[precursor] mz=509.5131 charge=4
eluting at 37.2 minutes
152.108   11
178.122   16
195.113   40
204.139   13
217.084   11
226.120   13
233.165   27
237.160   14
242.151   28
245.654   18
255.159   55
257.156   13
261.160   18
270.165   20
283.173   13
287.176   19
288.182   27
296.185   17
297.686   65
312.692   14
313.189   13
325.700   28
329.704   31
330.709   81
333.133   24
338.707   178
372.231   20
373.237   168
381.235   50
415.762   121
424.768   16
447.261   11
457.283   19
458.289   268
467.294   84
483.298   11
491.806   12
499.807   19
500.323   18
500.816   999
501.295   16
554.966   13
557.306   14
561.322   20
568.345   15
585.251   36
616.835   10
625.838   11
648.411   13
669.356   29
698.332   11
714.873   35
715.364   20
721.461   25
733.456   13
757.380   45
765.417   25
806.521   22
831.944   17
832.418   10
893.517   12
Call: (+42.01)-SDKPDLSEVEKFDRSKL (probable, 90%)
Chemical formula: C88H143N23O32; Calculated mass: 2034.0269 Da; Bond coverage: 7 of 16; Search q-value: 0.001; Source protein: Thymosin beta-15A (TMSB15A, P0CG34); Protein positions: 2-18; Stretches of unproven order: S1-K3, P4-D5, V9-E10, F12-L17
Peak annotations:
- 765.42: y6
- 893.52: y7 +K
- 447.26: y7^2
- 561.32: y9^2 +VE
- 625.84: y10^2 +E
- 669.36: y11^2 +S
- 831.94: y14^2 +PDL
- 554.97: y14^3
- 585.25: b5
- 698.33: b6 +L
- 616.84: y10-H2O^2
- 217.08: a2

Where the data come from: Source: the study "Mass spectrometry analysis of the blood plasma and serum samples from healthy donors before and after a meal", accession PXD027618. The sample was obtained from Homo sapiens. Conditions of this sample: material: blood serum; clinical group: healthy; extract: endogenous peptides (below 10 kDa ultrafiltrate, C18 desalted). No protease digestion was performed before the peptides were measured. MS instrument: Q Exactive HF.